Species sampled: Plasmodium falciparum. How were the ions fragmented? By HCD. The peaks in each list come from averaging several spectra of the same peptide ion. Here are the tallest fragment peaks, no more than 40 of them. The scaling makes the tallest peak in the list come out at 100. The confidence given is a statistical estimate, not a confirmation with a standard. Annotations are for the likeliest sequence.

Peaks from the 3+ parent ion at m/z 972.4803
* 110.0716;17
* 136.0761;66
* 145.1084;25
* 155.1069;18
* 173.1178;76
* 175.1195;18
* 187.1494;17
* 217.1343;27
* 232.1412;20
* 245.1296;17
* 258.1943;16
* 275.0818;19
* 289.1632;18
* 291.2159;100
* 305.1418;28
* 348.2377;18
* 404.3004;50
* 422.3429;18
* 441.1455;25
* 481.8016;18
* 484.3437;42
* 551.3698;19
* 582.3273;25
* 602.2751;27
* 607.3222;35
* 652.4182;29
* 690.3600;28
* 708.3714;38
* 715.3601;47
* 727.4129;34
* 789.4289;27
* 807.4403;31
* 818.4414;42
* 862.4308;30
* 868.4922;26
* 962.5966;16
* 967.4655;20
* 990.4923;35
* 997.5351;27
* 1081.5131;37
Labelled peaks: 291.2159 y1 +K(+144.10); 404.3004 y2 +L; 551.3698 y3 +F; 652.4182 y4 +T; 868.4922 y6 +TD; 997.5351 y7 +E; 258.1943 b1 +(+144.10)-I; 607.3222 b4 +YAD; 708.3714 b5 +T; 807.4403 b6 +V; 967.4655 b7 +C(+57.02); 1081.5131 b8 +N; 690.3600 b5-H2O; 789.4289 b6-H2O; 217.1343 internal PF-CO; 245.1296 internal PF; 275.0818 internal C(+57.02)N; 136.0761 immonium Y; 145.1084 whole tag
Putative peptide: (+144.10)-IYADTVC(+57.02)NPFYTDTLETDTFLK(+144.10)
ID confidence: secure
Other possibilities: none
Modifications: an iTRAQ 4-plex tag on the N-terminus, carbamidomethylation on C7 and an iTRAQ 4-plex tag on K22 | Calculated mass: 2914.4190 Da | Intensity explained: 52% | Backbone bonds with an ion: 12 of 21